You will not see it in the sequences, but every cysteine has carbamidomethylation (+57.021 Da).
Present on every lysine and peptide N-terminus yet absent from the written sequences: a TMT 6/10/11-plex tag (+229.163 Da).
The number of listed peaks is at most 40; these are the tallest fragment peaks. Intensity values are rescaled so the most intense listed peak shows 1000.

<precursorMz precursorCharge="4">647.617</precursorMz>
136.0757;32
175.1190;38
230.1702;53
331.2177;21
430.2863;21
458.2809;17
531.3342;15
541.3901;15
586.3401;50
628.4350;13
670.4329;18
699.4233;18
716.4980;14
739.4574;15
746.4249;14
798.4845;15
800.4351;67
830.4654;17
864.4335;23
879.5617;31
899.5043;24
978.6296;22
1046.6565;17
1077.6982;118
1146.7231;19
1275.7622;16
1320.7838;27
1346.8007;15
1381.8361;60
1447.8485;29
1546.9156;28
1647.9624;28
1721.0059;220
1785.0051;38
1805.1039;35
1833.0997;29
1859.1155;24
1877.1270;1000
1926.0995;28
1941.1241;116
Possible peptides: {"DIQLENYTPKEPLTLQAR": "very likely"}
Theoretical neutral mass: 2586.4423 Da
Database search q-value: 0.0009
Stretches of unproven order: D1-I2, E5-T8, P9-E11, P12-A17
Ions assigned: 1381.8361 -> y10, 230.1702 -> intact tag, 586.3401 -> b3, 175.1190 -> y1, 136.0757 -> imm(Y), 430.2863 -> a2, 699.4233 -> b4, 458.2809 -> b2, 798.4845 -> y7

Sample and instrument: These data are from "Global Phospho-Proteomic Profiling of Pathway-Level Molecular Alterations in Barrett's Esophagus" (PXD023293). Organism of origin: Homo sapiens. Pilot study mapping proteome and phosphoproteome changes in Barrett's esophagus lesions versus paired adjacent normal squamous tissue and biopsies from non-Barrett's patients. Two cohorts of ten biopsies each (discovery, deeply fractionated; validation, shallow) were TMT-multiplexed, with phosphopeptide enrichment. The sample: material: esophageal biopsy; multiplexed: Barrett's esophagus, paired adjacent normal and non-Barrett's control biopsies. Cleavage enzyme: trypsin. Which instrument? Q Exactive HF-X. Processing: isotope clusters collapsed and converted to charge 1; other peaks left as measured.